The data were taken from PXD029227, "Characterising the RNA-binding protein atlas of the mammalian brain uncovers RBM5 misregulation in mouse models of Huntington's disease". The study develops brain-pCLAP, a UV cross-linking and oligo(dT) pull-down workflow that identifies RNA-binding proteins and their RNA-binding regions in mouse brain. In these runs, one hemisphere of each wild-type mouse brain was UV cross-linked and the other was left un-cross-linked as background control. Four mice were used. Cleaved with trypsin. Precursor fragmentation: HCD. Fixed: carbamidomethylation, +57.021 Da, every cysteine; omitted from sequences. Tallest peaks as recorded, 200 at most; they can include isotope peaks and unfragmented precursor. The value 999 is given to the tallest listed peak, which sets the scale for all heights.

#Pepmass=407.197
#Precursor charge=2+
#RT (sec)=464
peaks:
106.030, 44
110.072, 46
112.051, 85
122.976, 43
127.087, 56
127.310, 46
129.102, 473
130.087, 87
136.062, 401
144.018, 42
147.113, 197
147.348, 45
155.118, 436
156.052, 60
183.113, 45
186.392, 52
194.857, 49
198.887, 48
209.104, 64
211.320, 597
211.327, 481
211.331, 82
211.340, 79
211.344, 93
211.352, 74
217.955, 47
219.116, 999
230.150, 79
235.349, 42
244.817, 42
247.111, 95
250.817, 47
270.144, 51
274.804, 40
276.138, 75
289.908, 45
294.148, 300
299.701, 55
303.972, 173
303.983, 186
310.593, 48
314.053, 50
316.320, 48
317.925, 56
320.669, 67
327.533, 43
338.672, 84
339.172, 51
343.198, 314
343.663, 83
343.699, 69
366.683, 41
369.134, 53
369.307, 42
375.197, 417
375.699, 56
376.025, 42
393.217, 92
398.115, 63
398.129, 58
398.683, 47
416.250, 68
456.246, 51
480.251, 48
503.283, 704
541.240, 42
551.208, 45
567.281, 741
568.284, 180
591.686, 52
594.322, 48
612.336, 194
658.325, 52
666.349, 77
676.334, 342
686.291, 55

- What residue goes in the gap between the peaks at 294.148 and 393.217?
  Gap: 99.069 | Match: valine (V) | Residue mass: 99.068

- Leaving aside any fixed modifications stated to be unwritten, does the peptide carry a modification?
  Yes. To report: oxidation on M1 and oxidation on M6.

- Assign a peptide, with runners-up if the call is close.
  M[+15.9949]VSSVM[+15.9949]K (confidence 0.99)

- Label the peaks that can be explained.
  147.113	y1 +K
294.148	y2 +M[+15.9949]
393.217	y3 +V
480.251	y4 +S
567.281	y5 +S
666.349	y6 +V
247.111	b2 +M[+15.9949]V
129.102	y1-H2O
130.087	y1-NH3
230.150	y2-CH4SO
276.138	y2-H2O
416.250	y4-CH4SO
503.283	y5-CH4SO
183.113	b2-CH4SO
270.144	b3-CH4SO
456.246	b5-CH4SO
219.116	a2
375.197	precursor-CH4SO^2+
398.683	precursor-NH3^2+
375.699	precursor-CH4SO^2+ iso1
568.284	y5 iso1

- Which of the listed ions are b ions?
  b2.

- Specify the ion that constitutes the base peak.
  At m/z 219.116 the ion is a2, which denotes the first 2 residues (MV), charge 1+, minus CO.